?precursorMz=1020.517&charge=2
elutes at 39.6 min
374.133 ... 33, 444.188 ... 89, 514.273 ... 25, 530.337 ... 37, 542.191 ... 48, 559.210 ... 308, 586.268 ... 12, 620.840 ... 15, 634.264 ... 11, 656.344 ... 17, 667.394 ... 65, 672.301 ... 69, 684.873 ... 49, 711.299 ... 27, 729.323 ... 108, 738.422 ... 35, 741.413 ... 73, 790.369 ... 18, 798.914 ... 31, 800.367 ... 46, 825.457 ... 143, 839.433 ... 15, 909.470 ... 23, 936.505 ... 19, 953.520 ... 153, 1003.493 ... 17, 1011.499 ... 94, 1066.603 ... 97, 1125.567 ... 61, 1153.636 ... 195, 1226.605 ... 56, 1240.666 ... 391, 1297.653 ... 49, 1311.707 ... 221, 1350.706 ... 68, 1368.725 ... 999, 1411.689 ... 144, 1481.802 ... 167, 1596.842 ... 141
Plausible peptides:
* (pyro)-QGFQDLGASSLQSAHELLR, high
Molecular formula: C88H138N26O30
Monoisotopic mass: 2039.0072 Da
Bond coverage: 12 of 18
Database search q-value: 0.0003
Ions assigned: 444.188 b_4 | 530.337 y_4 | 542.191 b_5-NH3 | 559.210 b_5 | 620.840 y_11(2+) | 656.344 y_12(2+) | 667.394 y_5 | 672.301 b_6 | 684.873 y_13(2+) | 711.299 b_7-H2O | 729.323 b_7 | 738.422 y_6 | 741.413 y_14(2+) | 798.914 y_15(2+) | 800.367 b_8 | 825.457 y_7 | 936.505 y_8-NH3 | 953.520 y_8 | 1011.499 parent-H2O(2+) | 1066.603 y_9 | 1153.636 y_10 | 1240.666 y_11 | 1311.707 y_12 | 1350.706 y_13-H2O | 1368.725 y_13 | 1481.802 y_14 | 1596.842 y_15

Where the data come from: Origin (species): Arabidopsis thaliana. The peptides come from proteins digested with trypsin. Note that the instrument was Q Exactive.